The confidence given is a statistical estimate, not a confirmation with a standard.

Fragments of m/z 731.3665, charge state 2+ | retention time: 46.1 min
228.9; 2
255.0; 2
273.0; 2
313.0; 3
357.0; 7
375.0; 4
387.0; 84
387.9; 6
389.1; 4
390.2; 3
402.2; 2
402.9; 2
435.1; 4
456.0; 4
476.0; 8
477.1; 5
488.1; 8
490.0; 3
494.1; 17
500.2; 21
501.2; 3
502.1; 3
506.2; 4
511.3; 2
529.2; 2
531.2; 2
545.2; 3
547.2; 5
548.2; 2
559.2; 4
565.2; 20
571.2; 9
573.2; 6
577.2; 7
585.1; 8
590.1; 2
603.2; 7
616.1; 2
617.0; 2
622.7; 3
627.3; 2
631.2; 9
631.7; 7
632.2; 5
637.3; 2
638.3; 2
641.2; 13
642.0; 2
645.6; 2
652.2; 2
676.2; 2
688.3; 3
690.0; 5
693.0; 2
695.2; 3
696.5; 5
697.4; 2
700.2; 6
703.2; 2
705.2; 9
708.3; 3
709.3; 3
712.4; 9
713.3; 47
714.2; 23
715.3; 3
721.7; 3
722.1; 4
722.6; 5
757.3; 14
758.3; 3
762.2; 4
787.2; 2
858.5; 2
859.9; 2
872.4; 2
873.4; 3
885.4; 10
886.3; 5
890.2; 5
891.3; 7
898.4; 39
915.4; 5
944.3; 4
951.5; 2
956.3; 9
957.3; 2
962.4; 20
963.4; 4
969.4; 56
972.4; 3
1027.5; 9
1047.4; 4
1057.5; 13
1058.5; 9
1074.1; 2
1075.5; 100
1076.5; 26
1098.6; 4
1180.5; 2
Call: SLYAAAQGEAIPDR
Estimated probability: 99%
Alternatives: n/a
Chemical formula: C63H100N18O22 | Calculated mass: 1460.7260 Da | Precursor mass error: -5.1 ppm | Intensity explained: 47% | Protein match: Anti-sigma factor NepR domain-containing protein (HLI17_26285, A0A7Y2W7T4) | Protein positions: 34-47 | Precursor neutral mass: 1460.718 Da | Order not fixed by the main ion series: S1-L2, Y3-A4, G8-E9, P12-R14
Peak assignments:
- 1075.5: b(11)
- 387.0: y(3)
- 1076.5: b(11)+i
- 500.2: y(4)
- 962.4: b(10)
- 757.3: y(7)
- 1057.5: b(11)-H2O
- 885.4: y(8)
- 956.3: y(9)
- 631.2: y(12)^2
- 571.2: y(5)
- 705.2: b(7)
- 1027.5: y(10)
- 488.1: b(5)-H2O
- 891.3: b(9)
- 577.2: b(6)
- 387.9: y(3)+i
- 886.3: y(8)+i
- 559.2: b(6)-H2O
- 963.4: b(10)+i
- 506.2: b(5)
- 944.3: b(10)-H2O
- 435.1: b(4)
- 501.2: y(4)+i
- 758.3: y(7)+i
- 873.4: b(9)-H2O
- 957.3: y(9)+i

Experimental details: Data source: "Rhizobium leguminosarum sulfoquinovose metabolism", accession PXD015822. Derived from Rhizobium cf. leguminosarum. The peptides result from digestion with trypsin. MS instrument: LTQ Orbitrap Elite | fragmentation: CID. Fragment m/z values are accurate only to about 0.5.